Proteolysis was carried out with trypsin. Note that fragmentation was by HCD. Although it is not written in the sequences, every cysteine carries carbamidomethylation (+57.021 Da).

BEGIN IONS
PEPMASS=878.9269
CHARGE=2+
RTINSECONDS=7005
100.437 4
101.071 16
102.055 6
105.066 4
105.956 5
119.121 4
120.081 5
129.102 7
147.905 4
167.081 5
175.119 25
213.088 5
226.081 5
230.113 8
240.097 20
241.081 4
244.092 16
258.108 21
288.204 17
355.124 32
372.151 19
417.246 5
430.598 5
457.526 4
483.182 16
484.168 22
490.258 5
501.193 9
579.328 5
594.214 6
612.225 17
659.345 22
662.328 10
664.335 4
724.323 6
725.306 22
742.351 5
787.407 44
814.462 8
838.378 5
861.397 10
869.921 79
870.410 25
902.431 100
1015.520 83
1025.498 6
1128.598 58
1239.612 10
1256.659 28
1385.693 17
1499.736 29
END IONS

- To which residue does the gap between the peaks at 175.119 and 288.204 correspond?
  The match is leucine or isoleucine (L/I): gap 113.085, residue mass 113.084.

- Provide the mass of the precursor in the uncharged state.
  In daltons, 1755.839, from (m/z − 1.00728) × 2.

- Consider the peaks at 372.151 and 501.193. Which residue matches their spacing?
  Between the peaks lies a gap of 129.042, matching glutamate (E), for which the residue mass is 129.043.

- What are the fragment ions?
  175.119 is y(1), 288.204 is y(2), 417.246 is y(3), 659.345 is y(5), 787.407 is y(6), 902.431 is y(7), 1015.520 is y(8), 1128.598 is y(9), 1256.659 is y(10), 1385.693 is y(11), 1499.736 is y(12), 258.108 is b(2), 372.151 is b(3), 501.193 is b(4), 240.097 is b(2)-H2O, 241.081 is b(2)-NH3, 355.124 is b(3)-NH3, 483.182 is b(4)-H2O, 484.168 is b(4)-NH3, 612.225 is b(5)-NH3, 724.323 is b(6)-H2O, 725.306 is b(6)-NH3, 101.071 is a(1), 230.113 is a(2), 869.921 is prec-H2O(2+), 870.410 is prec-NH3(2+), 226.081 is int(EN-H2O), 244.092 is int(EN), 102.055 is imm(E)

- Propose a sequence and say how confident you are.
  QENEQLLDQNQEIR, probability 99%